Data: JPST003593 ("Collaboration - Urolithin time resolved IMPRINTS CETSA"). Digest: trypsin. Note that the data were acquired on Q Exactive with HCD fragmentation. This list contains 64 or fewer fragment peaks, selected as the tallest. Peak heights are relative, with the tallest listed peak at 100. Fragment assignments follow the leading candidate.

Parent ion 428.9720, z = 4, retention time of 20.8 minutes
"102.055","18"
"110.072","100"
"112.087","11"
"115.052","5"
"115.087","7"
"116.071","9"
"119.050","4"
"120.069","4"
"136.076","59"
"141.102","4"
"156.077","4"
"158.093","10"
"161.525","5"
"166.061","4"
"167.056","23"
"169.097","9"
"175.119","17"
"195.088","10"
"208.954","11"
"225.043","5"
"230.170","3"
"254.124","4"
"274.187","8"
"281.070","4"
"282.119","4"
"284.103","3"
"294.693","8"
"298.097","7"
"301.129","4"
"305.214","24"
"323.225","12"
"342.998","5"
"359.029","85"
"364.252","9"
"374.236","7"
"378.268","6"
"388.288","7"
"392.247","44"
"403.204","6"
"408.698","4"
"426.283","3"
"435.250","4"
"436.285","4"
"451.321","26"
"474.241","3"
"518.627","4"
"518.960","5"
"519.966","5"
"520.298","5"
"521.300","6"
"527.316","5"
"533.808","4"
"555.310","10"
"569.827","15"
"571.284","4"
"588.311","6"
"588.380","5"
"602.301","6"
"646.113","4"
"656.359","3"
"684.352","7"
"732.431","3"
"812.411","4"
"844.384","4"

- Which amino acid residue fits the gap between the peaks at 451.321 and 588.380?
  For a gap of 137.059, the match is histidine (H), with residue mass 137.059.

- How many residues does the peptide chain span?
  Length: 9 residues.

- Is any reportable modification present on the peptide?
  Yes. To report: a TMTpro tag on the N-terminus, carbamidomethylation on C4 and a TMTpro tag on K9.

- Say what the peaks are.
  110.072 Imm-H; 136.076 Imm-Y; 392.247 b1; 451.321 y1; 305.214 intact tag; 102.055 Imm-E; 555.310 b2; 195.088 int. HG; 364.252 a1; 294.693 y2(2+); 298.097 int. C[+57.0215]H; 684.352 b3; 588.380 y2; 527.316 a2; 282.119 int. HGS; 435.250 y5(2+); 844.384 b4; 732.431 y4; 656.359 a3

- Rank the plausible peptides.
  [+304.2071]-SYEC[+57.0215]HGSHK[+304.2071] (confidence 99%)